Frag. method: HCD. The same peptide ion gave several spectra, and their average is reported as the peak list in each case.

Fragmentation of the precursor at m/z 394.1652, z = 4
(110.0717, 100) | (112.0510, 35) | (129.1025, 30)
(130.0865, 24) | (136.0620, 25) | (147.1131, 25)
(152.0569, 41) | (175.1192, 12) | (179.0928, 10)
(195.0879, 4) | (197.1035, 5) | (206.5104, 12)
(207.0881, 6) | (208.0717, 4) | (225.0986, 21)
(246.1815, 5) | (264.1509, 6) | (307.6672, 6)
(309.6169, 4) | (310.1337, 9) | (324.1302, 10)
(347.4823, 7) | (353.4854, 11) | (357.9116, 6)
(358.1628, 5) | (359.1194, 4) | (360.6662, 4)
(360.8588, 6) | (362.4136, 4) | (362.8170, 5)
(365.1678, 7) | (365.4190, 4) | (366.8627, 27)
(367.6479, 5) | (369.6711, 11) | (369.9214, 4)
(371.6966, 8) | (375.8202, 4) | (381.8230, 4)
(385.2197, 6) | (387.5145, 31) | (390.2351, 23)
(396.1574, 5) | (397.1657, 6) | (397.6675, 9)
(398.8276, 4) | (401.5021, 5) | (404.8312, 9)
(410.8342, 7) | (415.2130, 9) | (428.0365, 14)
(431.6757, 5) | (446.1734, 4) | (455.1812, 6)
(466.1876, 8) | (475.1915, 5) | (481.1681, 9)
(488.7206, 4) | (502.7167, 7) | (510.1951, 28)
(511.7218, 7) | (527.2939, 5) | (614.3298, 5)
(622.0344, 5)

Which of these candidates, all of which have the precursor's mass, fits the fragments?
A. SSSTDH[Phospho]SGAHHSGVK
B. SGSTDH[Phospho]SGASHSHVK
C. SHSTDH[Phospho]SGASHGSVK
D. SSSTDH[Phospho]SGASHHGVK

C, that is, SHSTDH[Phospho]SGASHGSVK.

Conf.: 99%
Peak annotations:
  110.0717 imm(H)
  129.1025 y1-18
  130.0865 y1-17
  147.1131 y1
  197.1035 a2
  225.0986 b2
  246.1815 y2
  264.1509 y5^2
  307.6672 y6^2
  369.6711 precursor-98^4
  369.9214 precursor-98^4 M+1
  371.6966 y8^2
  390.2351 y4
  415.2130 y9^2
  510.1951 b5-18
  527.2939 y5
  614.3298 y6